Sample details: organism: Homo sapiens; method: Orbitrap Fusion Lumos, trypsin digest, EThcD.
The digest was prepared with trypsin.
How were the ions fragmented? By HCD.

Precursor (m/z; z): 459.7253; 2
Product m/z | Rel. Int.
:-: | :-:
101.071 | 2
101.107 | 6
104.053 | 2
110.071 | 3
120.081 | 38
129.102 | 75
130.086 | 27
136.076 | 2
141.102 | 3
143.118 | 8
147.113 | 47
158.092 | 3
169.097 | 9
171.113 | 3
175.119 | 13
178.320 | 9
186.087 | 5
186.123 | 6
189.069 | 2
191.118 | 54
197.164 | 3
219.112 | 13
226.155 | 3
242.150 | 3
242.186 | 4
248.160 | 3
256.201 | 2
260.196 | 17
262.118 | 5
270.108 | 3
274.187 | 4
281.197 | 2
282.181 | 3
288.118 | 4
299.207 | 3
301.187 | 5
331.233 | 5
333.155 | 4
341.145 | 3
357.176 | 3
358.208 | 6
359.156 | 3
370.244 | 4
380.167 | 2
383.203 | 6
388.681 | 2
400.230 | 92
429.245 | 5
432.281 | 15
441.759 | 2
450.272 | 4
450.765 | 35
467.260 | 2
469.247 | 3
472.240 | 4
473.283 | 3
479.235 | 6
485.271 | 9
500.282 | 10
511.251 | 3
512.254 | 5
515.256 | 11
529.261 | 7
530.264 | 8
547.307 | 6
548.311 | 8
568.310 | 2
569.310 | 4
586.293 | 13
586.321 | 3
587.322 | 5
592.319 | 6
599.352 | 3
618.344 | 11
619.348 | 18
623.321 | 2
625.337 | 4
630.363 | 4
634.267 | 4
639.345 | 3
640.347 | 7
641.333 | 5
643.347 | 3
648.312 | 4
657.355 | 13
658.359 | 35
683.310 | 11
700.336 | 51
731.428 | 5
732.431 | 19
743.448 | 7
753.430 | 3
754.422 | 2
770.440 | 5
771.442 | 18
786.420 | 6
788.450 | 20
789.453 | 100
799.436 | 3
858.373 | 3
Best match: AFNADPQR, probability 98%
Modifications: none | Calculated monoisotopic mass: 917.4355 Da | Intensity explained: 29% | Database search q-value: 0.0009 | Measured neutral mass: 917.436 Da | Termini: one end was not made by the enzyme | Order not fixed by the main ion series: A1-F2, P6-Q7
Fragment matches:
101.07: immonium Q
120.08: immonium F
158.09: y1-NH3
175.12: y1
191.12: a2
219.11: b2
333.16: b3
341.15: int(DPQ)
383.20: y3-NH3
400.23: y3
515.26: y4
586.29: y5
683.31: y6-NH3
700.34: y6